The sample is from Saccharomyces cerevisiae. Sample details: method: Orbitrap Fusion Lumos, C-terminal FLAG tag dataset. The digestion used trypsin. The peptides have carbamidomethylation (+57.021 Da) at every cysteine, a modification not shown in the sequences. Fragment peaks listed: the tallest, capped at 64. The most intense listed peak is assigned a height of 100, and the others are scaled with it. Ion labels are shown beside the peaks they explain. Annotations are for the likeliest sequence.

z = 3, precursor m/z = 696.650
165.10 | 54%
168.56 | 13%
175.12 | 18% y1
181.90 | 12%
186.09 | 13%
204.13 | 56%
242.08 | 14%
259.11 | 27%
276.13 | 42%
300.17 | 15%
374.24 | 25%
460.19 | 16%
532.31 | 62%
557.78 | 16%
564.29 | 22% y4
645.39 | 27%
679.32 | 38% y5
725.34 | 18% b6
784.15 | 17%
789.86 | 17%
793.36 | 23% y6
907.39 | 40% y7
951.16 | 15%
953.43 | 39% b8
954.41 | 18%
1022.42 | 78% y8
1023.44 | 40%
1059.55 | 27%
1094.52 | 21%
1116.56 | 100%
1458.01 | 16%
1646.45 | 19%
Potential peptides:
1. LCHSLNNNIDNNDNFQR, confident, 99%
Modified residues: only the fixed ones; Calculated monoisotopic mass: 2086.9239 Da; Bonds covered: 8 of 16; Source protein: Uncharacterized mitochondrial carrier YFR045W (YFR045W, P43617); Protein positions: 80-96; Measured neutral mass: 2086.928 Da; Order not fixed by the main ion series: L1-N6, N14-Q16